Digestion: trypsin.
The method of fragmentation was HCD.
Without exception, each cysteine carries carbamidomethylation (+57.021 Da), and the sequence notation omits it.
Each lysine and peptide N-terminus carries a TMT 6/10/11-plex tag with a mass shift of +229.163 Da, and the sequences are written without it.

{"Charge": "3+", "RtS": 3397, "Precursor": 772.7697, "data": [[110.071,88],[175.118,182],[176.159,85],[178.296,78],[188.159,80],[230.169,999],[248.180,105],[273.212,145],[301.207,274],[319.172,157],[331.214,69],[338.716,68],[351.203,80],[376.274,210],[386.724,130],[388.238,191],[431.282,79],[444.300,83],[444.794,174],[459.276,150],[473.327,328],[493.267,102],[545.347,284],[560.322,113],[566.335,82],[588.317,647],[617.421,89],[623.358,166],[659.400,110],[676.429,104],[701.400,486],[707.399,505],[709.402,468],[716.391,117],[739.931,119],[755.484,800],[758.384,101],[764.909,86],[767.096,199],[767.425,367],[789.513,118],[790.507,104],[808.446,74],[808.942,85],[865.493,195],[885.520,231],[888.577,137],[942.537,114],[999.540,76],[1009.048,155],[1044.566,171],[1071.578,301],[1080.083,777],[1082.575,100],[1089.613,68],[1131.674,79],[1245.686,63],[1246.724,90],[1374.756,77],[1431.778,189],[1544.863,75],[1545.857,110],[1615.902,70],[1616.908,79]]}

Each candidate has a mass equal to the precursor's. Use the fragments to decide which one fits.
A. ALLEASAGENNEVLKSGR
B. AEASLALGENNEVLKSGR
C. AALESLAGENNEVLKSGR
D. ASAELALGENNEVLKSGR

ASAELALGENNEVLKSGR (D). The b and y ion matches total 17 for A, 22 for B, 20 for C and 24 for D.

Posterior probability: 0.99
Labelled peaks:
| m/z | ion |
|---|---|
| 175.118 | y1+ |
| 319.172 | y3+ |
| 676.429 | y4+ |
| 338.716 | y4++ |
| 789.513 | y5+ |
| 888.577 | y6+ |
| 444.794 | y6++ |
| 1131.674 | y8+ |
| 566.335 | y8++ |
| 623.358 | y9++ |
| 1374.756 | y10+ |
| 1431.778 | y11+ |
| 716.391 | y11++ |
| 1544.863 | y12+ |
| 1615.902 | y13+ |
| 808.446 | y13++ |
| 301.207 | b1+ |
| 388.238 | b2+ |
| 459.276 | b3+ |
| 588.317 | b4+ |
| 701.400 | b5+ |
| 885.520 | b7+ |
| 942.537 | b8+ |
| 1071.578 | b9+ |
| 659.400 | y4-NH3+ |
| 999.540 | y17-H2O++ |
| 273.212 | a1+ |
| 431.282 | a3+ |
| 560.322 | a4+ |
| 767.096 | prec-NH3+++ |
| 230.169 | whole tag |
| 767.425 | prec-NH3+++ iso1 |
| 808.942 | y13++ iso1 |
| 1545.857 | y12+ iso1 |
| 1616.908 | y13+ iso1 |